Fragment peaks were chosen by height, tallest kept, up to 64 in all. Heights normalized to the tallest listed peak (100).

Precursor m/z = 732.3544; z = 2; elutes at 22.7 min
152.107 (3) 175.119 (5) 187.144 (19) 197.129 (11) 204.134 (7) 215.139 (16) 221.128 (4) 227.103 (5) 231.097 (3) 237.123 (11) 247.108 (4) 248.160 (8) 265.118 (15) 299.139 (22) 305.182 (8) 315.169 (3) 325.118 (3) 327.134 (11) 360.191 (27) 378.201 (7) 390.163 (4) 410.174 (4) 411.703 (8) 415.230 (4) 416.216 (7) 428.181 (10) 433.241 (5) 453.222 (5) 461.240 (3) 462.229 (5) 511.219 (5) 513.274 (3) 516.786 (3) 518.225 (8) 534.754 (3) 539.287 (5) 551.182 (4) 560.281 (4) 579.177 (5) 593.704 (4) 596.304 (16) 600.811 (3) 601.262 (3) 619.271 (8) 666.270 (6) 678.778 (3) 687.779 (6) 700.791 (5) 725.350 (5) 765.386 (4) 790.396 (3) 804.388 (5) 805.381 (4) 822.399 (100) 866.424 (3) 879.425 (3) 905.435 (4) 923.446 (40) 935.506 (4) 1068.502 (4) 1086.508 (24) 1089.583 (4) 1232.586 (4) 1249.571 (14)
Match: unidentified

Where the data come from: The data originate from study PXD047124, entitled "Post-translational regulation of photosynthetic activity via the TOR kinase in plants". Sample origin: Nicotiana benthamiana. Conditions of this sample: material: leaf; treatment: biotin labelling; time: 30 min; extract: streptavidin enrichment of biotinylated proteins. enzyme=trypsin. Tandem mass spectra were obtained on Q Exactive by means of HCD fragmentation.